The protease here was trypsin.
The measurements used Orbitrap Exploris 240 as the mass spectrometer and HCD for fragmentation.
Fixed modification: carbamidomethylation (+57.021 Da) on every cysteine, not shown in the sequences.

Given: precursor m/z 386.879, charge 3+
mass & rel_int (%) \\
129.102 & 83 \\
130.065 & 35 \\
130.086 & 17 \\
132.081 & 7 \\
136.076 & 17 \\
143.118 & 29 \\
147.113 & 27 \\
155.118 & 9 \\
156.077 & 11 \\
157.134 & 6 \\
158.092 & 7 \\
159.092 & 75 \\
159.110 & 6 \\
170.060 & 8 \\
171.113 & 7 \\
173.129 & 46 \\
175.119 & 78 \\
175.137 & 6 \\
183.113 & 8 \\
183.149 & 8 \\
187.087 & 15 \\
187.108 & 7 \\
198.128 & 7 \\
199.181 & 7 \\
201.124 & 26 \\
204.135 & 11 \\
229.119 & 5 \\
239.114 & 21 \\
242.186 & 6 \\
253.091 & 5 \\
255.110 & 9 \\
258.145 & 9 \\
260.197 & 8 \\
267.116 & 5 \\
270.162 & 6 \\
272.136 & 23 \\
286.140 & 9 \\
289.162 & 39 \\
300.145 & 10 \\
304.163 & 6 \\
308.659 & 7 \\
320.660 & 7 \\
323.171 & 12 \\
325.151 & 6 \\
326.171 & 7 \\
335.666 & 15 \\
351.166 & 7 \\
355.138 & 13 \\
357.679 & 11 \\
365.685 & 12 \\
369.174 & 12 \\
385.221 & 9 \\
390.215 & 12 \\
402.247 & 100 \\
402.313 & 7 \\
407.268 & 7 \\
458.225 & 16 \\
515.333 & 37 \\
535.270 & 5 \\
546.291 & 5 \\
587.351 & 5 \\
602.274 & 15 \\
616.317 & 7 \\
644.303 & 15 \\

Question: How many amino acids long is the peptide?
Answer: The peptide has 9 residues.

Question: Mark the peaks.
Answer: 158.092 (y1-NH3); 159.092 (Imm-W); 175.119 (y1); 258.145 (b2); 272.136 (y2-NH3); 289.162 (y2); 369.174 (b3-H2O); 385.221 (y3-NH3); 402.247 (y3); 458.225 (b4); 515.333 (y4); 644.303 (b5)

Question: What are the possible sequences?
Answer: KEEAWLLNR
How sure: firm

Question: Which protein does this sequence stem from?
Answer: Centrosomal protein of 131 kDa (CEP131, Q9UPN4), residues 876 to 884.

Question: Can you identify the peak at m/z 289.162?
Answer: The peak at m/z 289.162 is the ion y2, which here means the last 2 residues (NR), charge 1+.

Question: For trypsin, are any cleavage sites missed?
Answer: 1, after K1.